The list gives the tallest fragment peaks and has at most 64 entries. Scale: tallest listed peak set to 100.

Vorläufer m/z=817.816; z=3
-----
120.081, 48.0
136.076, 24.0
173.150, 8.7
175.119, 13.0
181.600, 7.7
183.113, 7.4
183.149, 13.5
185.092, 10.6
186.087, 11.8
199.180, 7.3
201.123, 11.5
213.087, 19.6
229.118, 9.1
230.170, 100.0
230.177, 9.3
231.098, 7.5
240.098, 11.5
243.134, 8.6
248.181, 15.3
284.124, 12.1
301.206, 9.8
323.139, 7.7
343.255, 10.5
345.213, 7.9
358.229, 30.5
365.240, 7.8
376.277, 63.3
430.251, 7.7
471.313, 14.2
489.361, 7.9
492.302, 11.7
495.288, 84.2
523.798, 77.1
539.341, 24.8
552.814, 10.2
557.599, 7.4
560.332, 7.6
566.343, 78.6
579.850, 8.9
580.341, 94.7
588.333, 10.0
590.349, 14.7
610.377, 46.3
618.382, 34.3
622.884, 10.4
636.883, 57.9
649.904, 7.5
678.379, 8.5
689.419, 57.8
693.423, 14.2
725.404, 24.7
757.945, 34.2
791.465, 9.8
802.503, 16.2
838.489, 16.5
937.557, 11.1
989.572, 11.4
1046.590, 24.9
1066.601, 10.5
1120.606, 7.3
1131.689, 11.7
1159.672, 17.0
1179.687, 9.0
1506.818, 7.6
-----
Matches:
  (tmt)-K(tmt)ETGDGIILEVLDAYK(tmt)	99%
Molecular formula: C103[13C]12H190N21[15N]3O33
Monoisotopic mass: 2450.4241 Da
Matched intensity: 58%
Bonds covered: 11 of 15
Organism: Rattus norvegicus
Measured neutral mass: 2450.426 Da
Stretches of unproven order: K1-D5
Explained peaks: 136.076 imm. Y, 201.123 int(EV-CO), 213.087 int(ET-H2O), 229.118 int(EV), 230.170 whole tag, 231.098 int(ET), 243.134 int(LE), 376.277 y1, 495.288 b5++, 523.798 b6++, 539.341 y2, 580.341 b7++, 590.349 y8++, 610.377 y3, 636.883 b8++, 693.423 b9++, 725.404 y4, 757.945 b10++, 838.489 y5, 937.557 y6, 989.572 b5, 1046.590 b6, 1066.601 y7, 1159.672 b7, 1179.687 y8

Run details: The sample material stems from Rattus norvegicus. Recorded for this sample: material: whole brain. Digestion enzyme: trypsin. How were the spectra acquired? On Orbitrap Fusion, using HCD.